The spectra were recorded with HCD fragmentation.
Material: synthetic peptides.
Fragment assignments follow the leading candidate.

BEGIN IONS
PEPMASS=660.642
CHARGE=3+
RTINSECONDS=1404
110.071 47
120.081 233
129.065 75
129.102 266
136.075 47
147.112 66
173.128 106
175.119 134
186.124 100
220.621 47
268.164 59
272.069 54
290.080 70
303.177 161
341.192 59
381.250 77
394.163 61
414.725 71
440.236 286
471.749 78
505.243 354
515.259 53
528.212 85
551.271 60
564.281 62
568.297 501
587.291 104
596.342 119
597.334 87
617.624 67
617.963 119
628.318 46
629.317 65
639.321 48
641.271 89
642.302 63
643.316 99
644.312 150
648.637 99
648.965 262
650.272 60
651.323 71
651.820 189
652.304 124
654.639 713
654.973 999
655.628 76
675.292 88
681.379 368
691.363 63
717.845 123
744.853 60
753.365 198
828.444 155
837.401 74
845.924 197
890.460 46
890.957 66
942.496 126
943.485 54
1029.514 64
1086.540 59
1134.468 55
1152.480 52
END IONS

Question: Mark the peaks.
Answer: 654.973 (parent-NH3+++), 654.639 (parent-H2O+++), 568.297 (y4), 681.379 (y5), 440.236 (y3), 120.081 (immonium F), 753.365 (y13++), 845.924 (y15++), 303.177 (y2), 828.444 (y6), 644.312 (y11++), 175.119 (y1), 942.496 (y7), 717.845 (y12++), 617.963 (y16+++ isotope), 587.291 (y10++), 186.124 (internal GK), 641.271 (b12-H2O++), 675.292 (b6-H2O), 471.749 (y7++), 837.401 (y15-NH3++), 414.725 (y6++), 290.080 (b2), 617.624 (y16+++), 1029.514 (y8), 564.281 (y15+++), 650.272 (b12++), 551.271 (y4-NH3), 744.853 (y13-NH3++), 1086.540 (y9), 341.192 (y5++), 1134.468 (b11-H2O), 272.069 (b2-H2O), 515.259 (y8++), 1152.480 (b11), 110.071 (immonium H), 220.621 (y3++)

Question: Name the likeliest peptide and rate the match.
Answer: EC(+57.02)GKAFNSGSNFIQHQR, 99%